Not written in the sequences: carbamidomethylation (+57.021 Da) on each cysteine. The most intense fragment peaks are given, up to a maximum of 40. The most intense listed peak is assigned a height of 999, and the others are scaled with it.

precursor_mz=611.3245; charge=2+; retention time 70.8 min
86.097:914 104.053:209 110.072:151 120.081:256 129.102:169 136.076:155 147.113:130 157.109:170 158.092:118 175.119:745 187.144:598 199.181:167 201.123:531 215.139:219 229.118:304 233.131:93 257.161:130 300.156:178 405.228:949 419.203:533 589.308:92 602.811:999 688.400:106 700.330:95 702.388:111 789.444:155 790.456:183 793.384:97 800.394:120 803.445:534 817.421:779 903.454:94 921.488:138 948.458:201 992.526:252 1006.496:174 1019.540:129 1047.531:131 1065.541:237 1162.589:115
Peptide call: RFDAVLDMVR - almost certain, 99%
Modified residues: none
Formula: C53H88N16O15S
Precursor error: +0.7 ppm
Share of listed intensity explained: 71%
Bonds covered: 7 of 9
Protein match: Biotin synthase (bioB, A0A3G8M0A7)
Order taken from the database: F2-D3, A4-V5
Fragment annotation:
y1	175.12
y3	405.23
y7	803.45
y9	1065.54
b3	419.20
b5	589.31
b6	702.39
b7	817.42
b8	948.46
b9	1047.53
y1-H2O	157.11
y1-NH3	158.09
y2-NH3	257.16
b7-NH3	800.39
a9	1019.54
p-NH3 2+	602.81
LD-CO internal	201.12
LD internal	229.12
L/I immonium	86.10
M immonium	104.05
F immonium	120.08

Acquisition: Source organism: Methylocystis hydrogenophila. The sample: strain: SC2; material: cells. Digestion enzyme: trypsin. Instrument | Q Exactive.